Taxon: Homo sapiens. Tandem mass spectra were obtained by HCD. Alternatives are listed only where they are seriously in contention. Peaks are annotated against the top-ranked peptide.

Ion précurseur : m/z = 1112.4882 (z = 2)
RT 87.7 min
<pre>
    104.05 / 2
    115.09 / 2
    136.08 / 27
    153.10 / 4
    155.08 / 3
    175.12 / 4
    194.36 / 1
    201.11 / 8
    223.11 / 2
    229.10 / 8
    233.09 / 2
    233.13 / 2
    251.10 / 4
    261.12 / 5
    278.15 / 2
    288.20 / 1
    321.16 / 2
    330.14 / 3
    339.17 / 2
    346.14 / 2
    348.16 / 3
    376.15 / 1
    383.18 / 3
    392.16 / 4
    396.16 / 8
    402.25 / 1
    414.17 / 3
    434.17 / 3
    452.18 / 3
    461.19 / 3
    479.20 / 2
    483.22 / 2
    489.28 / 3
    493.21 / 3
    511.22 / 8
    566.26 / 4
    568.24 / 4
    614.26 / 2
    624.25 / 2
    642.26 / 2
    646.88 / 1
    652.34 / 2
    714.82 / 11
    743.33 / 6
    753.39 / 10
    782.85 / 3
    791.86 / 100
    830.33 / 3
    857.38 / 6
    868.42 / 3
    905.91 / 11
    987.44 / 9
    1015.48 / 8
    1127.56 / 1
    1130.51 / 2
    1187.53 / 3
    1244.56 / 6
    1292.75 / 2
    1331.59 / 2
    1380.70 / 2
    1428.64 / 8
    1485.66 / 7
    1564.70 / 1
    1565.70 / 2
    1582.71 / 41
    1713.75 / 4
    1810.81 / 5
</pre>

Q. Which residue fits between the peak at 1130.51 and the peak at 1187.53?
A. A gap of 57.02 fits glycine (G), residue mass 57.02.

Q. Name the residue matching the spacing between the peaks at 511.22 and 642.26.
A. A difference of 131.04 is observed; it matches methionine (M), residue mass 131.04.

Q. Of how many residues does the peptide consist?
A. The peptide has 20 residues.

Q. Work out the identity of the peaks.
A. 175.12 y1, 288.20 y2, 402.25 y3, 489.28 y4, 652.34 y5, 753.39 y6, 868.42 y7, 1015.48 y8, 1130.51 y9, 1187.53 y10, 1244.56 y11, 1331.59 y12, 1428.64 y13, 714.82 y13 2+, 1485.66 y14, 743.33 y14 2+, 1582.71 y15, 791.86 y15 2+, 1713.75 y16, 857.38 y16 2+, 1810.81 y17, 905.91 y17 2+, 987.44 y18 2+, 251.10 b2, 414.17 b3, 511.22 b4, 642.26 b5, 614.26 y11-NH3 2+, 1564.70 y15-H2O, 1565.70 y15-NH3, 782.85 y15-H2O 2+, 233.09 b2-H2O, 396.16 b3-H2O, 493.21 b4-H2O, 624.25 b5-H2O, 223.11 a2, 483.22 a4, 155.08 internal-PG, 201.11 internal-PM-CO, 229.10 internal-PM, 233.13 internal-YP-CO, 261.12 internal-YP, 330.14 internal-SYP-H2O, 339.17 internal-PGPS, 348.16 internal-SYP, 383.18 internal-PMPG, 392.16 internal-YPM, 479.20 internal-SYPM, 104.05 M immonium, 136.08 Y immonium

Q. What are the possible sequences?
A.
#1 YSYPMPGPSGGDFDTYSNIR (99%)

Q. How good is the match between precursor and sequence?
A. Expected m/z 1112.4862; deviation +1.8 ppm.

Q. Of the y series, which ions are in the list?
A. y1, y2, y3, y4, y5, y6, y7, y8, y9, y10, y11, y12, y13, y14, y15, y16, y17 and y18.

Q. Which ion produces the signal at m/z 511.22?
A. The identity of the m/z 511.22 peak is b4: the first 4 residues (YSYP), charge 1+.